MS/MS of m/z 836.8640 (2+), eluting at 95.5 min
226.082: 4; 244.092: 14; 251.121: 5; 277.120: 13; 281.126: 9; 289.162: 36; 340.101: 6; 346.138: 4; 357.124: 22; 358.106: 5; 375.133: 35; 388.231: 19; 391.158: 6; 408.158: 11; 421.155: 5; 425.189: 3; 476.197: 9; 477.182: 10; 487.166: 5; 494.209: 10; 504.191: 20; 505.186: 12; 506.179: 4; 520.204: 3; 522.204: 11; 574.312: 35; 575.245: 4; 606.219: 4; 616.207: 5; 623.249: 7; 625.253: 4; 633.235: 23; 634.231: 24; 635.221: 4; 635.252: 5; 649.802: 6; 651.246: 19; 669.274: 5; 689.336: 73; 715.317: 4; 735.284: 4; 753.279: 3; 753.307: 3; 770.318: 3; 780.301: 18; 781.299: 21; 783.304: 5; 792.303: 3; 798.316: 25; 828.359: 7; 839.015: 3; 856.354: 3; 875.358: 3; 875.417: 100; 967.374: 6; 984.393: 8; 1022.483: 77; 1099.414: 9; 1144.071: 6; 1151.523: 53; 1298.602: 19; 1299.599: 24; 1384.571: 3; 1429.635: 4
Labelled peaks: 289.162 y3 +GGR, 388.231 y4 +V, 574.312 y5 +W, 689.336 y6 +D, 875.417 y7 +W, 1022.483 y8 +F, 1151.523 y9 +E, 1298.602 y10 +F, 649.802 y10++, 1429.635 y11 +M, 715.317 y11++, 244.092 b2 +EN, 375.133 b3 +M, 522.204 b4 +F, 651.246 b5 +E, 798.316 b6 +F, 984.393 b7 +W, 1099.414 b8 +D, 1384.571 b10 +WV, 226.082 b2-H2O, 357.124 b3-H2O, 358.106 b3-NH3, 504.191 b4-H2O, 633.235 b5-H2O, 780.301 b6-H2O, 781.299 b6-NH3, 967.374 b7-NH3, 494.209 a4, 623.249 a5, 770.318 a6, 828.359 precursor-NH3++, 277.120 int(FE), 408.158 int(MFE), 1299.599 y10 isotope
Top candidate: ENMFEFWDWVGGR (99%)
Modifications: none
Mass error: -0.3 ppm
Intensity explained: 81%
Cleavages seen: 9 of 12
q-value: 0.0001
Measured neutral mass: 1671.713 Da

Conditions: Material from Adineta vaga was analysed. For digestion, trypsin was used. Data were collected on timsTOF Pro.